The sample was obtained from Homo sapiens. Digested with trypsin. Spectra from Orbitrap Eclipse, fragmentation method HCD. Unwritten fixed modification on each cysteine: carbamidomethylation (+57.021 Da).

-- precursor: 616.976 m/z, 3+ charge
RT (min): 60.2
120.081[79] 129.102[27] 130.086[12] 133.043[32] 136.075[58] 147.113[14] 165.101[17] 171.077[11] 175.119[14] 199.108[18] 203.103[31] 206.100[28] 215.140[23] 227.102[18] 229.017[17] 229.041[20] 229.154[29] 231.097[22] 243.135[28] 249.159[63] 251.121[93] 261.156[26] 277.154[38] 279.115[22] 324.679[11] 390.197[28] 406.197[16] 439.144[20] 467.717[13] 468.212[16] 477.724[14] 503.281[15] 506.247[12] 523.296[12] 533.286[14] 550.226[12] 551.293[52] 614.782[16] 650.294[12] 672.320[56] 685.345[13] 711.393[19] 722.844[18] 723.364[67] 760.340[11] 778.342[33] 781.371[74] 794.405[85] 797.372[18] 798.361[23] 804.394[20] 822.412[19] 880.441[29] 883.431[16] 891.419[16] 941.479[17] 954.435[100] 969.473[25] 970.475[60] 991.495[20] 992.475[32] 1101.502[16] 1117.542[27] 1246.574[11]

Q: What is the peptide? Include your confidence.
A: ERPPAPSSFVFQEETK (prob. 99%)

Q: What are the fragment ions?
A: 120.08 -> immonium F; 129.10 -> y(1)-H2O+; 130.09 -> y(1)-NH3+; 147.11 -> y(1)+; 324.68 -> b(6)++; 506.25 -> y(4)+; 523.30 -> a(5)+; 533.29 -> b(5)-H2O+; 551.29 -> b(5)+; 685.35 -> y(12)++; 781.37 -> y(6)+; 804.39 -> b(8)-H2O+; 822.41 -> b(8)+; 880.44 -> y(7)+; 941.48 -> a(9)+; 969.47 -> b(9)+
Looks chimeric with: YLETPEFSGDGAHALSR [z=3] - 175.12 -> y(1)+; 277.15 -> b(2)+; 406.20 -> b(3)+; 711.39 -> y(7)+; 970.48 -> y(10)+; 1117.54 -> y(11)+; 1246.57 -> y(12)+